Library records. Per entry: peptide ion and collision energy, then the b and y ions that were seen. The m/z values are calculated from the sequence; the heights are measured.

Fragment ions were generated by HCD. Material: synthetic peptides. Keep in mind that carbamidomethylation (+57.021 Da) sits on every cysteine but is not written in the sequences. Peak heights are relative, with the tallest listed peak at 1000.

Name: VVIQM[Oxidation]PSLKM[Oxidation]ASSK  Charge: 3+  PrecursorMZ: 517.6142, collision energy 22
(676.8492 1000)(y12 2+)  (199.1441 180)(b2)  (620.3073 130)(y11 2+)  (726.3835 123)(y13 2+)  (556.2780 49)(y10 2+)
(964.5132 15)(y9)  (312.2282 15)(b3)  (482.7602 15)(y9 2+)  (659.3489 10)(b12 2+)  (1111.5486 4)(y10)
(667.3444 4)(y6)  (147.1128 3)(y1)  (587.3221 3)(b5)  (580.3143 3)(b10 2+)  (440.2867 2)(b4)
(539.2494 2)(y5)

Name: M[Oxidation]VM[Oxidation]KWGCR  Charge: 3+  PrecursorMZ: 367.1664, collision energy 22
(427.1940 1000)(y6 2+)  (392.1711 748)(y3)  (476.7282 720)(y7 2+)  (175.1190 498)(y1)  (335.1496 276)(y2)
(578.2504 239)(y4)  (353.6763 209)(y5 2+)  (354.6640 111)(b5 2+)

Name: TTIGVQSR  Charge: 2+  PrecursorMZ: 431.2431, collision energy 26
(546.2994 1000)(y5)  (659.3835 821)(y6)  (203.1026 263)(b2)  (330.1954 134)(y6 2+)  (489.2780 110)(y4)
(390.2096 110)(y3)  (760.4312 49)(y7)  (262.1510 30)(y2)  (373.2082 15)(b4)  (380.7192 9)(y7 2+)
(245.1426 4)(y4 2+)  (316.1867 4)(b3)

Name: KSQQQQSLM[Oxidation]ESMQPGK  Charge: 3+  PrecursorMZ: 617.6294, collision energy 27
(301.1870 1000)(y3)  (923.3961 710)(y8)  (776.3607 463)(y7)  (647.3181 431)(y6)  (815.4006 343)(b7)
(147.1128 330)(y1)  (928.4847 319)(b8)  (408.2039 207)(b7 2+)  (462.2017 206)(y8 2+)  (518.7437 192)(y9 2+)
(728.3686 184)(b6)  (204.1343 144)(y2)  (1036.4802 137)(y9)  (600.3100 117)(b5)  (861.8929 107)(y15 2+)
(560.2861 106)(y5)  (472.2514 98)(b4)  (344.1928 98)(b3)  (216.1343 79)(b2)

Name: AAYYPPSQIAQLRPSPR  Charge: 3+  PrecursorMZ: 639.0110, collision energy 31
(723.9124 1000)(y13 2+)  (675.3860 223)(y12 2+)  (306.1448 156)(b3)  (805.4441 128)(y14 2+)  (886.9758 43)(y15 2+)
(626.8597 31)(y11 2+)  (143.0815 16)(b2)  (456.2565 15)(y4)  (469.2082 11)(b4)  (583.3436 7)(y10 2+)
(175.1190 7)(y1)  (519.3143 7)(y9 2+)  (922.4943 6)(y16 2+)  (462.7723 5)(y8 2+)  (566.2609 3)(b5)
(272.1717 3)(y2)  (924.5374 3)(y8)

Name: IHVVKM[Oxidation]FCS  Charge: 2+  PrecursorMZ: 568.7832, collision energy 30
(251.1503 1000)(b2)  (512.2411 563)(y8 2+)  (886.4161 453)(y7)  (350.2187 371)(b3)  (787.3477 246)(y6)
(688.2793 170)(y5)  (266.0805 160)(y2)  (449.2871 66)(b4)  (560.1843 66)(y4)  (516.2619 57)(b8 2+)
(871.4858 32)(b7)  (413.1489 27)(y3)  (436.2466 21)(b7 2+)  (1023.4750 19)(y8)  (577.3820 15)(b5)
(106.0499 3)(y1)

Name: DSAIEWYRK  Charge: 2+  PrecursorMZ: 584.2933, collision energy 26
(781.3992 1000)(y5)  (274.1034 583)(b3)  (652.3566 583)(y4)  (526.7798 538)(y8 2+)  (483.2638 518)(y7 2+)
(447.7452 372)(y6 2+)  (894.4832 293)(y6)  (387.1874 248)(b4)  (466.2773 230)(y3)  (203.0663 164)(b2)
(516.2300 115)(b5)  (965.5203 114)(y7)  (303.2139 94)(y2)  (147.1128 69)(y1)  (391.2032 66)(y5 2+)
(1021.4738 43)(b8)  (702.3093 22)(b6)  (511.2405 18)(b8 2+)  (326.6819 12)(y4 2+)  (865.3727 7)(b7)